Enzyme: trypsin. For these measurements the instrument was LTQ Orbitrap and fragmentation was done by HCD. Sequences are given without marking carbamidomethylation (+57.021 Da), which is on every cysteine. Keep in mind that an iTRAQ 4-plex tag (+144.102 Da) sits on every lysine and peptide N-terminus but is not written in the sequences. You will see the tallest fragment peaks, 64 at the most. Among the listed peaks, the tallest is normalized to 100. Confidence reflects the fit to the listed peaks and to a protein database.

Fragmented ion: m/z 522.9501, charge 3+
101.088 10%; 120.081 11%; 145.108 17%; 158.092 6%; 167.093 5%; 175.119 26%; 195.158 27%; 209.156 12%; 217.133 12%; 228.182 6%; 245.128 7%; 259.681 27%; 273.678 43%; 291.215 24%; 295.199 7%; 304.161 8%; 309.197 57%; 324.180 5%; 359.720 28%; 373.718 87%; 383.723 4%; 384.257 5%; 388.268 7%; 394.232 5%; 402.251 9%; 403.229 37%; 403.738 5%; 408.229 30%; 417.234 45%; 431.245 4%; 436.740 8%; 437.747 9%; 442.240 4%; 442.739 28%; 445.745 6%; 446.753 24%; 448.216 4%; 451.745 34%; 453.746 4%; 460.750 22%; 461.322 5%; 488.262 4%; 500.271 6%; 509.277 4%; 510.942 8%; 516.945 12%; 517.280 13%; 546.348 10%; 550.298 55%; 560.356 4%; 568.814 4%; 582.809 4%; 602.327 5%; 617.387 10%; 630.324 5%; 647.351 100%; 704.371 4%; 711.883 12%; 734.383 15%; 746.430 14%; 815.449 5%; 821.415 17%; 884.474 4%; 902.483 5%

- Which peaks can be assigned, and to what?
  - 120.081: imm. F
- 145.108: intact tag
- 158.092: y1-NH3
- 175.119: y1
- 209.156: b1++
- 217.133: PF-CO internal
- 245.128: PF internal
- 273.678: b2++
- 304.161: y2
- 309.197: b3++
- 324.180: y5++
- 373.718: b4++
- 403.229: y3
- 408.229: b5-H2O++
- 417.234: b5++
- 451.745: b6-H2O++
- 460.750: b6++
- 500.271: b7-H2O++
- 509.277: b7++
- 516.945: precursor-H2O+++
- 517.280: precursor-NH3+++
- 546.348: b2
- 550.298: y4
- 582.809: b8++
- 617.387: b3
- 630.324: y5-NH3
- 647.351: y5
- 734.383: y6
- 746.430: b4
- 815.449: b5-H2O
- 821.415: y7
- 902.483: b6-H2O

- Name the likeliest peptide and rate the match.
  KEAESSPFVER
Match probability: 0.99
Other possibilities: none in contention

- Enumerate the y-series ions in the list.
  y1, y2, y3, y4, y5, y6 and y7.

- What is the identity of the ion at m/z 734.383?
  The ion y6 gives the peak at m/z 734.383; it corresponds to the last 6 residues (SPFVER), charge 1+.

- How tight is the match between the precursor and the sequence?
  Referenced to the computed m/z of 522.9504, the error is -0.5 ppm.